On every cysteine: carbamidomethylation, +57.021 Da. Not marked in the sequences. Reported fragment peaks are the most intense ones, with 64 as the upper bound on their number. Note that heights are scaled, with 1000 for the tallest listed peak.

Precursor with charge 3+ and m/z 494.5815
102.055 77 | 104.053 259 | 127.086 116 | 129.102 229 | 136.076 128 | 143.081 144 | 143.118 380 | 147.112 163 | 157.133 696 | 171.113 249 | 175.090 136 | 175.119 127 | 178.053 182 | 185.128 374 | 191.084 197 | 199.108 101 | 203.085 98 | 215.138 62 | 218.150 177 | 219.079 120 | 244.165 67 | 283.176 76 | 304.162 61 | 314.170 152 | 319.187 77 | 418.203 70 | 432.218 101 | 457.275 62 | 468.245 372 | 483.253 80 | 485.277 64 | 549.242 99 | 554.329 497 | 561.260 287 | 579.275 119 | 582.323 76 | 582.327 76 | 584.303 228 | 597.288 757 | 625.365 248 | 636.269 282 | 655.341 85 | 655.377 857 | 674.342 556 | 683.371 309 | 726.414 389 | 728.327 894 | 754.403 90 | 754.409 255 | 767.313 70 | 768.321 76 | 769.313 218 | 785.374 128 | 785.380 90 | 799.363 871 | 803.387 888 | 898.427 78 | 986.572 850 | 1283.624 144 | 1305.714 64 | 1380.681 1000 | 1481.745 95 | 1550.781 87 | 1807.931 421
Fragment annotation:
  147.112 y1 +K
  218.150 y2 +A
  468.245 y4 +SY
  597.288 y5 +E
  728.327 y6 +M
  799.363 y7 +A
  898.427 y8 +V
  1283.624 y12
  1380.681 y13 +P
  199.108 b2 +TP
  584.303 b6
  683.371 b7 +V
  754.409 b8 +A
  129.102 y1-18
  579.275 y5-18
  171.113 a2
  655.377 a7
  726.414 a8
  283.176 internal PGK
  483.253 internal PGKEA
  582.323 internal PGKEAV
  102.055 immonium E
  104.053 immonium M
  136.076 immonium Y
Sequence: TPGKEAVAMESYAK
How sure: 99%
PTMs: none
Theoretical neutral mass: 1480.7232 Da
Explained intensity: 48%
Cleavages seen: 9 of 13
Neutral mass: 1480.723 Da
Order not fixed by the main ion series: G3-A6, S11-Y12

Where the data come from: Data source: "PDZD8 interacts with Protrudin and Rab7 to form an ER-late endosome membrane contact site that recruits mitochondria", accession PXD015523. The material is from Homo sapiens. Conditions of this sample: strain: HCT116; material: cells; treatment: DSP crosslinking; extract: immunoprecipitation, on-bead tryptic digest. Protein cleavage by trypsin. Analysis was carried out on Q Exactive Plus. Charge deconvolution was applied to those fragments whose charge was readable.